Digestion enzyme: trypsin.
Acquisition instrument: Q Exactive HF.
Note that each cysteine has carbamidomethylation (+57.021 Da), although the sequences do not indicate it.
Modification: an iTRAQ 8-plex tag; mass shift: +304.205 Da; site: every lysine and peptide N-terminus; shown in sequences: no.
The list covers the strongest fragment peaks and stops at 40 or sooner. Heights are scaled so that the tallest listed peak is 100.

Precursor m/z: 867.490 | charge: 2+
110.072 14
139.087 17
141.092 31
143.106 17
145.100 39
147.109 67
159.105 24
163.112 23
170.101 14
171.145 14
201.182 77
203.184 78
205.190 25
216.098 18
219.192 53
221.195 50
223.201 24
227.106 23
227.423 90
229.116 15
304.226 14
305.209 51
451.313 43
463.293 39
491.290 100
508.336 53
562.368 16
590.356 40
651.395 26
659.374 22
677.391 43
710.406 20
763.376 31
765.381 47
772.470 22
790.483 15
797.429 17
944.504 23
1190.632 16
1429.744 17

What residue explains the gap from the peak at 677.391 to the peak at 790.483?
A difference of 113.092 is observed; it matches leucine or isoleucine (L/I), residue mass 113.084.

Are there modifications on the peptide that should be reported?
No modification to report.

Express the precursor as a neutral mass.
First m/z − 1.00728, then × 2: 1732.965 Da.

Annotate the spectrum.
b1	491.290
y2	508.336
intact tag	305.209
y1	451.313
b3	677.391
b2	590.356
a1	463.293
y6	944.504
b3-H2O	659.374
b4-H2O	772.470
y4	710.406
y5	797.429
a2	562.368
b4	790.483

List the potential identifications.
WVSIFSSDGK (prob. 99%)

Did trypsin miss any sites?
No missed sites.

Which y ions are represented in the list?
y1, y2, y4, y5 and y6.

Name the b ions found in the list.
b1, b2, b3 and b4.